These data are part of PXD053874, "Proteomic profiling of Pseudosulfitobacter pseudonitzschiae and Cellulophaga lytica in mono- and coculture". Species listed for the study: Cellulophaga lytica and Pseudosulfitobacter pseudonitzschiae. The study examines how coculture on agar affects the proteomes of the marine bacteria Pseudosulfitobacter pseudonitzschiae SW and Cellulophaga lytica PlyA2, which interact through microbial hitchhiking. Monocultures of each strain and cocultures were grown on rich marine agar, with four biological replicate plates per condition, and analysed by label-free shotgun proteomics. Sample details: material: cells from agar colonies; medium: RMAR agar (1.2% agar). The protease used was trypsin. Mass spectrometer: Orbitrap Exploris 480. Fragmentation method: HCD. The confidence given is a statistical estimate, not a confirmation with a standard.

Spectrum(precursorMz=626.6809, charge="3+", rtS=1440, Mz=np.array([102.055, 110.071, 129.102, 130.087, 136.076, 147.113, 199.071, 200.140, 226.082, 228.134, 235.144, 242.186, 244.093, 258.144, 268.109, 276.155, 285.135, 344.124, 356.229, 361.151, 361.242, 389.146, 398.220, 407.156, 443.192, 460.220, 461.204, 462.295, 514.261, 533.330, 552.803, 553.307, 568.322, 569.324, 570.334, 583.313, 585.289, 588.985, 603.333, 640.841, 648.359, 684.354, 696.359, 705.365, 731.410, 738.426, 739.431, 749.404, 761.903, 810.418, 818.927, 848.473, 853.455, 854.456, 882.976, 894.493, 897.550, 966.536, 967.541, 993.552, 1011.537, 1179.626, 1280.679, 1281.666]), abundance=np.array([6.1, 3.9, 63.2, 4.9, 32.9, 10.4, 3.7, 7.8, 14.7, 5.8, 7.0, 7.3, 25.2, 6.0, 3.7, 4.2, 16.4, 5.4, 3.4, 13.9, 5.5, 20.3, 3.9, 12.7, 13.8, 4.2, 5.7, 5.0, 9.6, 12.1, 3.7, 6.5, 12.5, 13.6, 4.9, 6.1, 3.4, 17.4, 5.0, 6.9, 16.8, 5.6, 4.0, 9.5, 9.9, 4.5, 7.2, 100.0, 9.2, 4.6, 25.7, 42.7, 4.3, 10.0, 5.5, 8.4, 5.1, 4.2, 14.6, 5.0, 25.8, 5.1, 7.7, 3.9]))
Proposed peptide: IKNLETGEVYKDVIEK
Match confidence: confident, 99%
Modified residues: none
Chemical formula: C84H140N20O28
Monoisotopic mass: 1877.0146 Da
Matched intensity: 34%
Bond coverage: 11 of 15
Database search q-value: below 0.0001
Protein: Proline-specific endopeptidase (Celly_2720, F0RAH4)
Residues: 183-198
Taxon: Cellulophaga lytica
Neutral mass: 1877.021 Da
Fragment assignments:
* 147.113 = y(1)
* 276.155 = y(2)
* 603.333 = y(5)
* 894.493 = y(7)
* 993.552 = y(8)
* 1179.626 = y(10)
* 1280.679 = y(11)
* 640.841 = y(11)^2
* 705.365 = y(12)^2
* 761.903 = y(13)^2
* 818.927 = y(14)^2
* 882.976 = y(15)^2
* 588.985 = y(15)^3
* 242.186 = b(2)
* 356.229 = b(3)
* 129.102 = y(1)-H2O
* 130.087 = y(1)-NH3
* 258.144 = y(2)-H2O
* 552.803 = y(9)-H2O^2
* 696.359 = y(12)-H2O^2
* 810.418 = y(14)-NH3^2
* 966.536 = b(9)-H2O
* 102.055 = E immonium
* 136.076 = Y immonium
Another precursor seems to contribute: FHLDGIPPAQR/2 at m/z 625.84, with b(2) 285.135, b(3) 398.220, y(5) 568.322, y(7) 738.426, y(8) 853.455